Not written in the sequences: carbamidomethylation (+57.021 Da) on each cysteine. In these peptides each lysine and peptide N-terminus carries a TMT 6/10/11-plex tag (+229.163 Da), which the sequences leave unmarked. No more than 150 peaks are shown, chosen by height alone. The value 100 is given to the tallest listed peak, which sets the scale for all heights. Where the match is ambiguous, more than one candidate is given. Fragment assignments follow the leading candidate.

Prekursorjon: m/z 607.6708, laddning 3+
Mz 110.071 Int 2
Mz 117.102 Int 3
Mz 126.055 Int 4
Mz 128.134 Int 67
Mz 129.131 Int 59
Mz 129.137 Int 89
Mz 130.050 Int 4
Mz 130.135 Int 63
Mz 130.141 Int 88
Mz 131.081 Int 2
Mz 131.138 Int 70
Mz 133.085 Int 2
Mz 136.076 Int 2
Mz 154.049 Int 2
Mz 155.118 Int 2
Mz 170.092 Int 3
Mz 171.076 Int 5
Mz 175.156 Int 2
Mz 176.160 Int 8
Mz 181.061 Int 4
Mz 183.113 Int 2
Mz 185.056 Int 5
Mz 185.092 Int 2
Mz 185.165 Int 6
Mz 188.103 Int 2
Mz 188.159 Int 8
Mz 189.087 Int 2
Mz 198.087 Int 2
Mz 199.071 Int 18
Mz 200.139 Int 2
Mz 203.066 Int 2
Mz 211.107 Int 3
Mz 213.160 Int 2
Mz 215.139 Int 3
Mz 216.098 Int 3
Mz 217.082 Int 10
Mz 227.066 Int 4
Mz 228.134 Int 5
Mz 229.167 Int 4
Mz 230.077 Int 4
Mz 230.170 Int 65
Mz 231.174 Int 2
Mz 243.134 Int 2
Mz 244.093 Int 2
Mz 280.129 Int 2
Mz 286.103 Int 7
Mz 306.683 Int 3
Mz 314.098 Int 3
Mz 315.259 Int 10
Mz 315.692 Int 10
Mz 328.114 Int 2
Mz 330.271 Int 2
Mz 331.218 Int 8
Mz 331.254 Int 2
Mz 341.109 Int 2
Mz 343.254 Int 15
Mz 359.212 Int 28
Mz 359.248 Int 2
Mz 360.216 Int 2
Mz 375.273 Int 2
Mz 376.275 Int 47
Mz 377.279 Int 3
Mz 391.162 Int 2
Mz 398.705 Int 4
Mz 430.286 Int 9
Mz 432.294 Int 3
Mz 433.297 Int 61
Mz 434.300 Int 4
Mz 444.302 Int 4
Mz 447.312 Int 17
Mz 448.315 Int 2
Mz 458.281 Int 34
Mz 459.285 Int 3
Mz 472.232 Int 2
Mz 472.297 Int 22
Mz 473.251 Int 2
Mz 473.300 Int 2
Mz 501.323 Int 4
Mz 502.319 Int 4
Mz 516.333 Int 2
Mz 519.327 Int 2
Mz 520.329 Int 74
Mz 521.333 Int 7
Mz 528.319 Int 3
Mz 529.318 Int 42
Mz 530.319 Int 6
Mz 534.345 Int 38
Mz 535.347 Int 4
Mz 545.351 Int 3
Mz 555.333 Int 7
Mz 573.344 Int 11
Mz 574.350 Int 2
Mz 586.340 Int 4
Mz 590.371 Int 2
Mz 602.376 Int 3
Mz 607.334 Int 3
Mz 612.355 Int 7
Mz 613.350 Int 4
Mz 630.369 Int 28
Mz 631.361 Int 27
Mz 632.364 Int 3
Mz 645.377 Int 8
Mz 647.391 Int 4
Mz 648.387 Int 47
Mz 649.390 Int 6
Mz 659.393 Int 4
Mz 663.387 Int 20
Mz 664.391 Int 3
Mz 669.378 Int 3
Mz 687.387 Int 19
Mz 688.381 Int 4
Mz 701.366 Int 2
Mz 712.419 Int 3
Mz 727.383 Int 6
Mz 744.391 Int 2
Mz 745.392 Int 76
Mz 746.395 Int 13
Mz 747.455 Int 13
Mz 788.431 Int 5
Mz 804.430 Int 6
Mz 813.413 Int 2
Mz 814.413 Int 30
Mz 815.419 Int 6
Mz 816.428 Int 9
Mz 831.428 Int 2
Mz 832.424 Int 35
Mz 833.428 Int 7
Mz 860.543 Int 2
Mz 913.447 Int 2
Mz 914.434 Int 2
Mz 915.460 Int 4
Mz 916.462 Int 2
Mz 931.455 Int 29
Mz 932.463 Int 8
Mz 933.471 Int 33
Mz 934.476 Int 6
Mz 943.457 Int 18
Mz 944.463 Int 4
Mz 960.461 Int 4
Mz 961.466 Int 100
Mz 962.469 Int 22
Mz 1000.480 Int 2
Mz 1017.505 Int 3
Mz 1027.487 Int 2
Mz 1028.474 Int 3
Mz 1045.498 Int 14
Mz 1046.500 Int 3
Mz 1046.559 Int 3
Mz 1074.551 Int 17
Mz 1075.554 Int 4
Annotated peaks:
| m/z | ion |
|---|---|
| 961.466 | b7 |
| 129.137 | tag reporter |
| 130.141 | tag reporter |
| 745.392 | b5 |
| 520.329 | y3 |
| 131.138 | tag reporter |
| 128.134 | tag reporter |
| 230.170 | tag ion |
| 130.135 | tag reporter |
| 433.297 | y2 |
| 129.131 | tag reporter |
| 376.275 | y1 |
| 648.387 | y4 |
| 529.318 | b3 |
| 832.424 | b6 |
| 458.281 | b2 |
| 933.471 | a7 |
| 814.413 | b6-H2O |
| 359.212 | b1 |
| 630.369 | b4 |
| 631.361 | y4-NH3 |
| 962.469 | b7 isotope |
| 199.071 | internal-TN[+0.9840]-H2O |
| 943.457 | b7-H2O |
| 1074.551 | b8 |
| 746.395 | b5 isotope |
| 747.455 | y5 |
| 315.692 | y4-H2O++ |
| 217.082 | internal-TN[+0.9840] |
| 430.286 | a2 |
| 331.218 | a1 |
| 521.333 | y3 isotope |
| 612.355 | b4-H2O |
| 833.428 | b6 isotope |
| 530.319 | b3 isotope |
| 804.430 | a6 |
| 934.476 | a7 isotope |
| 649.390 | y4 isotope |
| 727.383 | b5-H2O |
| 185.165 | internal-LV-CO |
| 815.419 | b6-H2O isotope |
| 185.056 | internal-N[+0.9840]S-H2O |
| 228.134 | internal-VQ |
| 434.300 | y2 isotope |
| 1075.554 | b8 isotope |
| 501.323 | a3 |
| 944.463 | b7-H2O isotope |
| 502.319 | y3-H2O |
| 216.098 | internal-QS |
| 459.285 | b2 isotope |
| 632.364 | y4-NH3 isotope |
| 215.139 | internal-EL-CO |
| 1046.559 | a8 |
| 377.279 | y1 isotope |
| 198.087 | internal-QS-H2O |
| 213.160 | internal-LV |
| 231.174 | tag ion isotope |
| 189.087 | internal-TN[+0.9840]-CO |
| 359.248 | y1-NH3 |
| 203.066 | internal-N[+0.9840]S |
| 188.103 | internal-QS-CO |
| 360.216 | b1 isotope |
| 243.134 | internal-EL |
| 860.543 | y6 |
| 200.139 | internal-VQ-CO |
Proposed sequence: EVATN[+0.9840]SELVQSGK
Match confidence: 99%
PTMs: deamidation on N5 | Monoisotopic mass: 1819.9933 Da | Matched intensity: 77% | Backbone bonds with an ion: 12 of 12 | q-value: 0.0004 | Measured neutral mass: 1819.991 Da

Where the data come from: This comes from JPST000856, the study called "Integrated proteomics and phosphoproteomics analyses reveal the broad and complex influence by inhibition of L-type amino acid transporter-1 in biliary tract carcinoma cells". Sample species: Homo sapiens. Experimental condition: strain: KKU-213; material: biliary tract cancer cells; extract: whole proteome. Enzymatic digestion was performed using trypsin. The mass spectrometer was Q Exactive.